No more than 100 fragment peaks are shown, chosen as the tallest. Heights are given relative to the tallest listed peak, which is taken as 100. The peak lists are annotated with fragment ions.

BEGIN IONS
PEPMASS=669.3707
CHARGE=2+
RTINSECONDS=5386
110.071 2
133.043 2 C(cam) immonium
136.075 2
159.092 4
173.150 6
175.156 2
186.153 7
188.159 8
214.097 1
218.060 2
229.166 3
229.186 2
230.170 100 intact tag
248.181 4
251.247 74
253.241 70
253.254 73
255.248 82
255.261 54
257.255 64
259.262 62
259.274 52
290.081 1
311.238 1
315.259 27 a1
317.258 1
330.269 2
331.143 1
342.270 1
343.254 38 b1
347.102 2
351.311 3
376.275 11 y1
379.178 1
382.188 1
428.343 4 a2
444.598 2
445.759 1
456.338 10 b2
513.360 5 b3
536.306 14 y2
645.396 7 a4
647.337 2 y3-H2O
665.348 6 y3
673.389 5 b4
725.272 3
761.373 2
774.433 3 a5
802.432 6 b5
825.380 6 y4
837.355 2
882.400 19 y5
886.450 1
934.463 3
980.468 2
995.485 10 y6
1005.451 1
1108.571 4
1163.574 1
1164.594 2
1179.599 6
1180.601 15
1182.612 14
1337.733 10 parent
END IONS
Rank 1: [TMT6plex]-LIGC[Carbamidomethyl]EC[Carbamidomethyl]K[TMT6plex] (very strong)
Modifications: a TMT 6/10/11-plex tag on the N-terminus, carbamidomethylation on C4, carbamidomethylation on C6 and a TMT 6/10/11-plex tag on K7; Molecular formula: C51[13C]8H102N12[15N]2O16S2; Calculated mass: 1336.7249 Da; Backbone bonds with an ion: 6 of 6; Observed mass: 1336.727 Da; Order not shown by the fragments: none

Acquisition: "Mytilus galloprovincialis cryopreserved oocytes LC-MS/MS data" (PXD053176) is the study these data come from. This sample is of Mytilus galloprovincialis origin. Sample details: material: oocytes; multiplexed conditions: seawater control, DMSO 1.5 M, ethylene glycol 1.5 M, each cryoprotectant with flash freezing or monitored slow freezing; fraction: 5. The enzyme used for digestion was trypsin. Instrument for these spectra: LTQ Orbitrap Elite.